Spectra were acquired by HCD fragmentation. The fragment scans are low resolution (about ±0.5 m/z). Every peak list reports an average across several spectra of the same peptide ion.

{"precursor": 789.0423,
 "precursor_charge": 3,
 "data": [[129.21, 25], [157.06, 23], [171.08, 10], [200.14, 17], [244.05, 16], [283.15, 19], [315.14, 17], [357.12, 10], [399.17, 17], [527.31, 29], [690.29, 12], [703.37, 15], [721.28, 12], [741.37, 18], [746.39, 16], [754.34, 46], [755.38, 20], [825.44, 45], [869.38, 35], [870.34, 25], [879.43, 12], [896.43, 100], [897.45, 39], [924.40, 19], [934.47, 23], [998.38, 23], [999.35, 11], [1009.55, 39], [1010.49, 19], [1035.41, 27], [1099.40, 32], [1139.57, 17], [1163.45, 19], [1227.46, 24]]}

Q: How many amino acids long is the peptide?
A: Number of residues: 21.

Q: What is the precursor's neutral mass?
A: (m/z − 1.00728) × 3 = 2364.105 Da.

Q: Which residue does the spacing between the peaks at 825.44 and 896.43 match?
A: The interval measures 70.99 and matches alanine (A), residue mass 71.04.

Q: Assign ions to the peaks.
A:
y7 869.38
y8 998.38
y9 1099.40
y11 1227.46
b3 399.17
b3++ 200.14
b4 527.31
b7 825.44
b8 896.43
b9 1009.55
y1-H2O 157.06
b8-NH3 879.43
y6 or b6 754.34
b8 iso1 897.45
y8 iso1 999.35
b9 iso1 1010.49

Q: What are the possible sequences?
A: RLEQVQAALEGATEDM[Oxidation]DLM[Oxidation]GR (near certain, 99%)

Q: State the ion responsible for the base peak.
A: The ion b8 accounts for m/z 896.43: the first 8 residues (RLEQVQAA), charge 1+.